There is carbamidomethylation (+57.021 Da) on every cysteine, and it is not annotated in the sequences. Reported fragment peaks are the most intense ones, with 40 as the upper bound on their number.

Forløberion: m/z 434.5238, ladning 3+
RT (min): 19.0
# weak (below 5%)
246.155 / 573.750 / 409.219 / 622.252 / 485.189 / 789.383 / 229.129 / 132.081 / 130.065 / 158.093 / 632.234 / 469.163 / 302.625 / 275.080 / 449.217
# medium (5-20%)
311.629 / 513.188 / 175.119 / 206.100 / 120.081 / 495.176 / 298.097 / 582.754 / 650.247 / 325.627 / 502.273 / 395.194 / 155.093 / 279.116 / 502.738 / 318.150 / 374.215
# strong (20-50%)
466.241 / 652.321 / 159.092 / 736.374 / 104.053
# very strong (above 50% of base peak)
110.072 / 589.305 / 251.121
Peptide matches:
#1 HCGGTHWGYAR (0.99)
Molecular formula: C56H76N20O15S | Precursor error: -1.8 ppm | Intensity explained: 59% | Bonds covered: 8 of 10 | Protein match: Uncharacterized protein (F7D13_00330, A0ABX6EC90) | Protein positions: 46-56 | Stretches of unproven order: G3-T5
Explained peaks: 110.07 -> imm(H), 158.09 -> y1-NH3, 159.09 -> imm(W), 175.12 -> y1, 229.13 -> y2-NH3, 246.16 -> y2, 275.08 -> CGG internal, 298.10 -> b2, 318.15 -> y5-NH3++, 325.63 -> b6++, 395.19 -> y6++, 409.22 -> y3, 449.22 -> y4-NH3, 466.24 -> y4, 485.19 -> a5, 495.18 -> b5-H2O, 502.74 -> y9++, 513.19 -> b5, 573.75 -> y10-H2O++, 582.75 -> y10++, 622.25 -> a6, 632.23 -> b6-H2O, 650.25 -> b6, 652.32 -> y5, 789.38 -> y6

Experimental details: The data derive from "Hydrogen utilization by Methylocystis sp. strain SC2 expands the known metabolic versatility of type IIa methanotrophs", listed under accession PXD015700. Sample origin: Methylocystis hydrogenophila. Conditions of this sample: strain: SC2; material: cells. Cleaved with trypsin. MS/MS acquired on Q Exactive.